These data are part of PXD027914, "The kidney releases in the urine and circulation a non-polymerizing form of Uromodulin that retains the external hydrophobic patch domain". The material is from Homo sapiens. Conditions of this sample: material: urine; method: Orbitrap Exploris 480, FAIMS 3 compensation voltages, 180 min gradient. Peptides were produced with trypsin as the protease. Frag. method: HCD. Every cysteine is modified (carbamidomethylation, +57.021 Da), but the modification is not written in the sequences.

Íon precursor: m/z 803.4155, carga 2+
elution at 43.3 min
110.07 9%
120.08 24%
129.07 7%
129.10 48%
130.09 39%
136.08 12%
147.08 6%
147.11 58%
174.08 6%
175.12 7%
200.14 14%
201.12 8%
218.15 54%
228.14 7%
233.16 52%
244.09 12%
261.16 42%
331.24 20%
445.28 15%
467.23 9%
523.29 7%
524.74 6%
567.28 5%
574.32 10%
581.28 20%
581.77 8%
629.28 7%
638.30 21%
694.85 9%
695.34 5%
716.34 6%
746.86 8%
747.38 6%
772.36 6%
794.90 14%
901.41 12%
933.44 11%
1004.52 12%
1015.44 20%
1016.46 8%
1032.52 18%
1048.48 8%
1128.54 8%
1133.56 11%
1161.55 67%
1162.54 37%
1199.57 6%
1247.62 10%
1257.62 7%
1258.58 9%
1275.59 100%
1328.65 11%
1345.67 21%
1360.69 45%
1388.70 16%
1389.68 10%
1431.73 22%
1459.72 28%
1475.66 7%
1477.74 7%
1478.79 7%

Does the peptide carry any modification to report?
The answer is no.

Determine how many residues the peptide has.
A total of 14 residues.

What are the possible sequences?
- IFANDRESVENLAK | confident

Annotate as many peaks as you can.
- 120.08: imm. F
- 129.10: y1-18
- 130.09: y1-17
- 147.11: y1
- 200.14: y2-18
- 201.12: y2-17
- 218.15: y2
- 228.14: internal NL
- 233.16: a2
- 244.09: internal EN
- 261.16: b2
- 331.24: y3
- 445.28: y4
- 467.23: b8(2+)
- 523.29: y9(2+)
- 574.32: y5
- 581.28: b10(2+)
- 638.30: b11(2+)
- 694.85: b12(2+)
- 746.86: y13(2+)
- 794.90: precursor-17(2+)
- 933.44: b8
- 1004.52: a9
- 1032.52: b9
- 1133.56: a10
- 1161.55: b10
- 1257.62: y11-17
- 1258.58: b11-17
- 1275.59: b11
- 1328.65: y12-17
- 1345.67: y12
- 1360.69: a12
- 1388.70: b12
- 1431.73: a13
- 1459.72: b13

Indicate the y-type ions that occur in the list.
y1, y2, y3, y4, y5, y9, y12 and y13.

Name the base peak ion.
m/z 1275.59 is assigned as b11, that is, the first 11 residues (IFANDRESVEN), charge 1+.

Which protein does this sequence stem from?
Nidogen-1 (NID1, P14543), residues 238 to 251.